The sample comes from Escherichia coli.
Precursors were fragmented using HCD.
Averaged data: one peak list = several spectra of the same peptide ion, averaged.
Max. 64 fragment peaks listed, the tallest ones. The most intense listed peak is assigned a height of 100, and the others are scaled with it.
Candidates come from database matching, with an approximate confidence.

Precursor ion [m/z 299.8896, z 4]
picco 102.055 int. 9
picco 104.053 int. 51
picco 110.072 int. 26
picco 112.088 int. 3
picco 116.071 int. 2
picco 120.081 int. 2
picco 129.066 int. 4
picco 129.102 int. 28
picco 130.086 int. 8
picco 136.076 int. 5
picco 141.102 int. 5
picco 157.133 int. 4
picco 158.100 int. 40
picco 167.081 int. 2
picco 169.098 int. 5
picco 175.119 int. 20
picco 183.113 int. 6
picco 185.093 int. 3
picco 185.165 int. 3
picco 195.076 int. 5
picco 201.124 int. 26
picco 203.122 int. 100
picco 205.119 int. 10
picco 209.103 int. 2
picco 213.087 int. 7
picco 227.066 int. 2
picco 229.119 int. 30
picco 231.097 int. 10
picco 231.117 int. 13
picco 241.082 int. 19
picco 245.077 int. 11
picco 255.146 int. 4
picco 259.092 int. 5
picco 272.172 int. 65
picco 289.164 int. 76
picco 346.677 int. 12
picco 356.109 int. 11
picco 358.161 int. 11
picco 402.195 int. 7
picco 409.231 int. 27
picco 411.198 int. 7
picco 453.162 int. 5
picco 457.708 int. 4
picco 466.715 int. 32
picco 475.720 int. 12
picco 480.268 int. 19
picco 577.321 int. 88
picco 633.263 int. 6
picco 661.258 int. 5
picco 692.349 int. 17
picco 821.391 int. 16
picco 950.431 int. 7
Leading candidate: M[Oxidation]VEEDPAHPR (99%)
Intensity explained: 73%
Source protein: DNA-binding dual transcriptional regulator OmpR (ompR, P0AA16)
Organism: Escherichia coli
Residues the ladder does not order: M1-V2
Marked peaks: y1 (175.119); y2 (272.172); y3 (409.231); y3 2+ (205.119); y4 (480.268); y5 (577.321); y5 2+ (289.164); y6 (692.349); y6 2+ (346.677); y7 (821.391); y7 2+ (411.198); y8 (950.431); y8 2+ (475.720); y2-NH3 (255.146); y7-H2O 2+ (402.195); y8-H2O 2+ (466.715); b2-CH4SO (183.113); PA-CO internal (141.102); PA internal (169.098); DP-CO internal (185.093); VE-CO internal (201.124); AH internal (209.103); DP internal (213.087); ED-H2O internal (227.066); VE internal (229.119); EE-CO internal (231.097); EE-H2O internal (241.082); ED internal (245.077); EE internal (259.092); VEE internal (358.161); Imm-E (102.055); Imm-M (104.053); Imm-H (110.072); Imm-R-NH3 (112.088)